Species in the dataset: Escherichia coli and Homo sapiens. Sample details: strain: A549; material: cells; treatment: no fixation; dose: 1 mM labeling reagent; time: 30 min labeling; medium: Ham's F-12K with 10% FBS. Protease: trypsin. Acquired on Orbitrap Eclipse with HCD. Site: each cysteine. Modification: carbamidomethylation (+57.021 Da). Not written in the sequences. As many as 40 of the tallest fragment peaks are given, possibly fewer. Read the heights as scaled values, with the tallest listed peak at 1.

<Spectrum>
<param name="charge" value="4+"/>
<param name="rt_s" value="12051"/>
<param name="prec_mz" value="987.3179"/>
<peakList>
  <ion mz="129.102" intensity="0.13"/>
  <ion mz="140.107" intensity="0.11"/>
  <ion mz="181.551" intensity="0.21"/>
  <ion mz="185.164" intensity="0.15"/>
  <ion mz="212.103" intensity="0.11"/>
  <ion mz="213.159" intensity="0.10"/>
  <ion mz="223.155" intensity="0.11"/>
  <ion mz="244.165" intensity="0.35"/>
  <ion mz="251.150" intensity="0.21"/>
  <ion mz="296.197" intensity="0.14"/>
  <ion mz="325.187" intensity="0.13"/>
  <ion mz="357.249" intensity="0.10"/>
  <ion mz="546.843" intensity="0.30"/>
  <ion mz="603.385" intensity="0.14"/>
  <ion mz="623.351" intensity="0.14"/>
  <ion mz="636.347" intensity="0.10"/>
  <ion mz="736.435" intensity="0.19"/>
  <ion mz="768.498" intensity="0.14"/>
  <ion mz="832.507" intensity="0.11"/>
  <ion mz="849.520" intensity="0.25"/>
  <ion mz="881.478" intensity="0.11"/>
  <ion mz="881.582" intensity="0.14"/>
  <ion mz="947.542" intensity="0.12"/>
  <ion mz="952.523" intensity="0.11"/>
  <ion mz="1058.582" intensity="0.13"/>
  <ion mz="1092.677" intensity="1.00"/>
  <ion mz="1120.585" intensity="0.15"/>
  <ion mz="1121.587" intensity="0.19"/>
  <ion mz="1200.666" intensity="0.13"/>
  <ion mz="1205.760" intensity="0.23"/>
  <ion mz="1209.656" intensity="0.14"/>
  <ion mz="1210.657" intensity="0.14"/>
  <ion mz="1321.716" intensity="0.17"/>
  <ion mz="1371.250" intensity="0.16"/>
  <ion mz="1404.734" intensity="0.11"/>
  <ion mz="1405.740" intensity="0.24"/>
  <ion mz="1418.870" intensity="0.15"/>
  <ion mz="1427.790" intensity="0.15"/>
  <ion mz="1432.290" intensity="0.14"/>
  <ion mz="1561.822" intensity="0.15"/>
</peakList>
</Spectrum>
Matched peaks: y2 at 244.17, y3 at 357.25, y7 at 768.50, y8 at 881.58, y10 at 1092.68, y10(2+) at 546.84, y11 at 1205.76, y11(2+) at 603.39, y14 at 1418.87, b2 at 251.15, b7 at 832.51, b8 at 947.54, b22(2+) at 1200.67, b25(2+) at 1321.72, b25(3+) at 881.48, b26(2+) at 1371.25, b27(2+) at 1427.79, y1-H2O at 129.10, a2 at 223.16, VL-CO internal at 185.16, PN internal at 212.10, VL internal at 213.16, LPN internal at 325.19, PNIQAV internal at 623.35
Possible sequences: {"HLQLAIRN[Deamidated]DEELNKLLGGVTIAQGGVLPNIQAVLLPK": "70%", "HLQLAIRNDEELN[Deamidated]KLLGGVTIAQGGVLPNIQAVLLPK": "10%"}
Localization is not certain.
Precursor neutral mass: 3945.242 Da